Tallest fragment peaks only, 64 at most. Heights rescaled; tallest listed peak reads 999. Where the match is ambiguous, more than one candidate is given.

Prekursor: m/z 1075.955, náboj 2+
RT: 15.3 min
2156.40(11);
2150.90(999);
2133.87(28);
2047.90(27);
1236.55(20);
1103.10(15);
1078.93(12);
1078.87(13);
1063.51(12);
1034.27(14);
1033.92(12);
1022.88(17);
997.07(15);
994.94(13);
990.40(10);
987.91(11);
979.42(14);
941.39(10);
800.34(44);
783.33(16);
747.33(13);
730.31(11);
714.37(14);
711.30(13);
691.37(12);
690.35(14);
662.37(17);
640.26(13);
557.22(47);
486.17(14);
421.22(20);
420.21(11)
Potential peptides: {"(cam)-SPDEATAADQESEDDLSASR": "30%", "none of these": "70%"}
Observed mass: 2149.895 Da
Peak identities: 420.21 y4, 486.17 b4, 557.22 b5, 640.26 b6-18, 711.30 b7-18, 747.33 y14^2, 800.34 b8, 979.42 y9, 1236.55 y11, 2150.90 prec

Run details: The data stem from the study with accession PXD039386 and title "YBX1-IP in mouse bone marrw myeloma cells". The sample was sourced from Mus musculus. Recorded for this sample: material: bone marrow myeloma cells; treatment: immunoprecipitation with anti-YBX1 antibody; extract: YBX1 immunoprecipitate, in-gel trypsin digest. Protein cleavage by trypsin. The mass spectrometer used was Q Exactive HF, with CID as the fragmentation method.